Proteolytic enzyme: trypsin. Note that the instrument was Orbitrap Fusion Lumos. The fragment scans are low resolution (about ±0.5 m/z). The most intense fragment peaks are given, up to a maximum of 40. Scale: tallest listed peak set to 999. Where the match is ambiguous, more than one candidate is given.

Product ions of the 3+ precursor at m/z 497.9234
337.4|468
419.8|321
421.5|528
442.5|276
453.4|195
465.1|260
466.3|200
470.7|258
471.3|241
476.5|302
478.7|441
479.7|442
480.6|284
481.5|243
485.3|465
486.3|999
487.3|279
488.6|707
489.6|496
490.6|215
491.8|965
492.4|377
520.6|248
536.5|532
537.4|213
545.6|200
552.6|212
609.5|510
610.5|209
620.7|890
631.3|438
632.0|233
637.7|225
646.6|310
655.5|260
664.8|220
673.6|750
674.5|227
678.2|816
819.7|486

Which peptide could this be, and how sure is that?
HDSLVGPLHSSQSK (99%)

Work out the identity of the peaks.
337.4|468 [?]
419.8|321 [?]
421.5|528 [?]
442.5|276 [y8++]
453.4|195 [b4+]
465.1|260 [?]
466.3|200 [?]
470.7|258 [?]
471.3|241 [?]
476.5|302 [?]
478.7|441 [b9++]
479.7|442 [?]
480.6|284 [?]
481.5|243 [?]
485.3|465 [?]
486.3|999 [?]
487.3|279 [?]
488.6|707 [?]
489.6|496 [?]
490.6|215 [?]
491.8|965 [?]
492.4|377 [?]
520.6|248 [y10++]
536.5|532 [y5+]
537.4|213 [y5+ iso1]
545.6|200 [?]
552.6|212 [b5+]
609.5|510 [b6+]
610.5|209 [b6+ iso1]
620.7|890 [y12++]
631.3|438 [?]
632.0|233 [?]
637.7|225 [?]
646.6|310 [?]
655.5|260 [y6-H2O+]
664.8|220 [?]
673.6|750 [y6+ or b13++]
674.5|227 [?]
678.2|816 [y13++]
819.7|486 [b8+]